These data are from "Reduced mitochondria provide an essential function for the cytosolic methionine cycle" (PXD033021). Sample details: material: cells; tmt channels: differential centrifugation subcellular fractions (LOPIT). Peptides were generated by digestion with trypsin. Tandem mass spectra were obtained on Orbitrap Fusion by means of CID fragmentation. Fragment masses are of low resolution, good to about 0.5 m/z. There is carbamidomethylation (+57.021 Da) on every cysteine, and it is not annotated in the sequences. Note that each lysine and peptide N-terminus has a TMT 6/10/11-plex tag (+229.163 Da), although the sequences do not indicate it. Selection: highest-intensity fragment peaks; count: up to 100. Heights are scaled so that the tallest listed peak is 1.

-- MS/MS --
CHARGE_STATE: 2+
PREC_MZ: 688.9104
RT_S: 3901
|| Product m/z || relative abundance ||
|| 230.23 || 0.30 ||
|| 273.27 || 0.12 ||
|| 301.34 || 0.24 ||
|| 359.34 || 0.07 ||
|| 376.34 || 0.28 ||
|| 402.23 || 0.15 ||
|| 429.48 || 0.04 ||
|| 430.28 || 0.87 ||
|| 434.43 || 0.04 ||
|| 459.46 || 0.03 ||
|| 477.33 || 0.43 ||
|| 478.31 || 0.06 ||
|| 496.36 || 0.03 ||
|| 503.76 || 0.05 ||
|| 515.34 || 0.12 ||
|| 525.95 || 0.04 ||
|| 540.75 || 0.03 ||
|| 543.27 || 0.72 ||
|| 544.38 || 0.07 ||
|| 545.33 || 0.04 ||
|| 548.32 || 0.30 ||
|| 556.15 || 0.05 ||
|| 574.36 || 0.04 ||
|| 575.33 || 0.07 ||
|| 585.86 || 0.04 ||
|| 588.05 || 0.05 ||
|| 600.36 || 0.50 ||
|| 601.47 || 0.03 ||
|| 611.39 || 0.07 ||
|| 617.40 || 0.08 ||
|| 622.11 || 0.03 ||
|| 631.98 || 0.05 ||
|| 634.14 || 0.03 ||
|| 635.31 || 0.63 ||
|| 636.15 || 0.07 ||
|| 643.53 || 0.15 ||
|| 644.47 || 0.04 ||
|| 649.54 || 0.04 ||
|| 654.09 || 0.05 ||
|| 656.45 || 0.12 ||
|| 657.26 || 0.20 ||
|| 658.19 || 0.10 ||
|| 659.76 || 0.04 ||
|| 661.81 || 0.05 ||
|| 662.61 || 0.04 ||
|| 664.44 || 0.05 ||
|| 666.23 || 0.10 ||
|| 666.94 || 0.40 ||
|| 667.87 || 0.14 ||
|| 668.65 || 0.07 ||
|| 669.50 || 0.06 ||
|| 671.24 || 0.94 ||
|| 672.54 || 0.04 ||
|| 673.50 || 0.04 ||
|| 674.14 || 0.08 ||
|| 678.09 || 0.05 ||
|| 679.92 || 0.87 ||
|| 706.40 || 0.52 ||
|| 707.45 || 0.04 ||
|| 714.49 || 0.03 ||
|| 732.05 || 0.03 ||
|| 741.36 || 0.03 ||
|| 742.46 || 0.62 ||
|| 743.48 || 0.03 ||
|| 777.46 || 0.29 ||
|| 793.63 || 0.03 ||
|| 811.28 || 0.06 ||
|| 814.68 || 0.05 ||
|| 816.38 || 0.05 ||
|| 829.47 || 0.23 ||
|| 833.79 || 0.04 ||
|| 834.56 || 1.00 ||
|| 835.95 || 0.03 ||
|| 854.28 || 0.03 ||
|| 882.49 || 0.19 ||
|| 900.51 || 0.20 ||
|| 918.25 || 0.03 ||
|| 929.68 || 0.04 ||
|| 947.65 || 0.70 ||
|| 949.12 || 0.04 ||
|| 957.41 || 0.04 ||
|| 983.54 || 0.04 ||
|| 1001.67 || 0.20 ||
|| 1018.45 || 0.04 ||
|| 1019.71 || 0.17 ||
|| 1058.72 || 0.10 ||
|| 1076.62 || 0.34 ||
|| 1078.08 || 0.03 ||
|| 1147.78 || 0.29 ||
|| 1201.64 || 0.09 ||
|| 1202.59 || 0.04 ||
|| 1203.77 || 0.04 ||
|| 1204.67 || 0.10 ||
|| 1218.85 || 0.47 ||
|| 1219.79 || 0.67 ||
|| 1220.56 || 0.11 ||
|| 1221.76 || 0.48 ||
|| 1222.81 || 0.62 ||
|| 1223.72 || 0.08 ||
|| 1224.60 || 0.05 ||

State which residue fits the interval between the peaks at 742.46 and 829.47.
The residue mass of serine (S) is 87.03, which matches the gap of 87.01.

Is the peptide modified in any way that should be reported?
None.

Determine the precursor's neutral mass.
(m/z − 1.00728) × 2 = 1375.806 Da.

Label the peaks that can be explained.
376.34  y1
477.33  y2
548.32  y3
635.31  y4
706.40  y5
777.46  y6
834.56  y7
947.65  y8
1076.62  y9
301.34  b1
430.28  b2
543.27  b3
600.36  b4
742.46  b6
829.47  b7
900.51  b8
1001.67  b9
359.34  y1-NH3
617.40  y4-H2O
882.49  b8-H2O
983.54  b9-H2O
273.27  a1
402.23  a2
515.34  a3
679.92  precursor-H2O²⁺
478.31  y2 13C
544.38  b3 13C
601.47  b4 13C
636.15  y4 13C
707.45  y5 13C
743.48  b6 13C

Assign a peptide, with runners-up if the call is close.
AELGAASATK (secure, 99%)